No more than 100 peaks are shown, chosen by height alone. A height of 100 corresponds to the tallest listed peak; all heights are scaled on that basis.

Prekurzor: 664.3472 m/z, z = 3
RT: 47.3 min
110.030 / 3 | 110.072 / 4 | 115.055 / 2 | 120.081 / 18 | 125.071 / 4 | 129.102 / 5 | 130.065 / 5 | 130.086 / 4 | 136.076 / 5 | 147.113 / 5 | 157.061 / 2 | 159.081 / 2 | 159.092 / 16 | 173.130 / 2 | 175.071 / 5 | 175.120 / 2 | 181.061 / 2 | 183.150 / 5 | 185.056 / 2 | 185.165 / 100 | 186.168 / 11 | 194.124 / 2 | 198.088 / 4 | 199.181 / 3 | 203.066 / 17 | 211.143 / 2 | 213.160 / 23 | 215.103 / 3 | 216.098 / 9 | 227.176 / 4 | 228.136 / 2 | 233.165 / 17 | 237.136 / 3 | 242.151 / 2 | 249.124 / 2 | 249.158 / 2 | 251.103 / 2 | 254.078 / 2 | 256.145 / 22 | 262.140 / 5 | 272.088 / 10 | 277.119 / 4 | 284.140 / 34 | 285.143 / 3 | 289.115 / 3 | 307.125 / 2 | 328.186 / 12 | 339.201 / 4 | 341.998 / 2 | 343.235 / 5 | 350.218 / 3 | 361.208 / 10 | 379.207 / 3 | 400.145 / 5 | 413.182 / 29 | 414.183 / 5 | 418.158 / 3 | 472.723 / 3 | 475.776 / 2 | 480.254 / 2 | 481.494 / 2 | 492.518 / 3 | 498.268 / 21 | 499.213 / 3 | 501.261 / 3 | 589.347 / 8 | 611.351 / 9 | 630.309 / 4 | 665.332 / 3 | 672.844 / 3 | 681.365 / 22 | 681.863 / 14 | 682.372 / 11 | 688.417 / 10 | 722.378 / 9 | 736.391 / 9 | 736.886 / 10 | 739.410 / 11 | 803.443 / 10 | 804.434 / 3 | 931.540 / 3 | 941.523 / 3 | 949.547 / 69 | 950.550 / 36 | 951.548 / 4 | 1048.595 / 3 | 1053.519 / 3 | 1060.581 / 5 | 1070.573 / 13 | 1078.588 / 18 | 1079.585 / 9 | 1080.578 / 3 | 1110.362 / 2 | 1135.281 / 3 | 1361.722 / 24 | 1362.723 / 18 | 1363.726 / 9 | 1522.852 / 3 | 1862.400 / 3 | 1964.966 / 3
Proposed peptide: LVN[Deamidated]SSQPWEPLQLHVDK
Posterior probability: 0.95
Mods: deamidation on N3 | Mass error: +1.9 ppm | Intensity explained: 77% | Species: Homo sapiens | Neutral mass: 1990.020 Da
Fragment ions: a2 = 185.165 | y8 = 949.547 | y8 isotope = 950.550 | int PW = 284.140 | int PWE = 413.182 | y11 = 1361.722 | b2 = 213.160 | y11^2+ = 681.365 | int PW-CO = 256.145 | y4 = 498.268 | y9 = 1078.588 | y11 isotope = 1362.723 | int N[Deamidated]S = 203.066 | imm(W) = 159.092 | y11^2+ isotope = 681.863 | b3 = 328.186 | y6 = 739.410 | a2 isotope = 186.168 | int PLQLHV = 688.417 | y12-NH3^2+ = 736.886 | y3 = 361.208 | y5 = 611.351 | y9 isotope = 1079.585 | y11 2nd isotope = 1363.726 | y6-NH3 = 722.378 | int SQ = 216.098 | y12-H2O^2+ = 736.391 | int PLQLH = 589.347 | int PL-CO = 183.150 | y1-H2O = 129.102 | y1 = 147.113 | int SS = 175.071 | y2 = 262.140 | int PWE isotope = 414.183 | y9-H2O = 1060.581 | y8 2nd isotope = 951.548 | y1-NH3 = 130.086 | int PLQ = 339.201 | int SQ-H2O = 198.088 | b6 = 630.309 | imm(H) = 110.072 | y8-H2O = 931.540 | int N[Deamidated]SSQ = 418.158 | int QLH = 379.207 | int HV = 237.136 | int PW isotope = 285.143 | int LHV = 350.218 | int VN[Deamidated] = 215.103 | int PL = 211.143 | y4-H2O = 480.254 | int N[Deamidated]S-H2O = 185.056 | int SS-H2O = 157.061 | int LQ = 242.151

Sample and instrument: The sample under study is from Homo sapiens. The fragmentation method was HCD.